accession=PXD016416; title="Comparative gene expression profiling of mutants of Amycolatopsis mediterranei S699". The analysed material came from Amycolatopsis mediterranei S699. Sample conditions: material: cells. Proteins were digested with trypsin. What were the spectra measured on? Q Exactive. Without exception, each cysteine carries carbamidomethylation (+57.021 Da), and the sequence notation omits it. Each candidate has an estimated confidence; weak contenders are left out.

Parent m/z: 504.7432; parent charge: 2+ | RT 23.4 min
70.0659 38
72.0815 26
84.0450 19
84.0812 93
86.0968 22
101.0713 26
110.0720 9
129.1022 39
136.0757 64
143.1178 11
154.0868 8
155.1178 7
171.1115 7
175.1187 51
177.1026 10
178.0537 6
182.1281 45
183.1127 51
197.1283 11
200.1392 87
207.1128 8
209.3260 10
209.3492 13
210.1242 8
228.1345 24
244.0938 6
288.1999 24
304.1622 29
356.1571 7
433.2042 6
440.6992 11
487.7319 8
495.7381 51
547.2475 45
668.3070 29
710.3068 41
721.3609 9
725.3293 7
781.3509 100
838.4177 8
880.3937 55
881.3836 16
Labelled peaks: y6 781.3509; a2 200.1392; imm. Y 136.0757; y1 175.1187; precursor-H2O^2 495.7381; y4 547.2475; y5 710.3068; y2 304.1622; imm. V 72.0815; a1 101.0713; b2 228.1345; imm. E-H2O 84.0450; internal VA-CO 143.1178; b2-H2O 210.1242; internal VA 171.1115; y3 433.2042; internal NE 244.0938
Sequence: QVAYNEER (secure)
Mods: none | Calculated monoisotopic mass: 1007.4672 Da | Precursor error: +4.6 ppm | From protein: UvrABC system protein B (uvrB, A0A9R0P1R4) | Residues: 597-604 | Species: Amycolatopsis mediterranei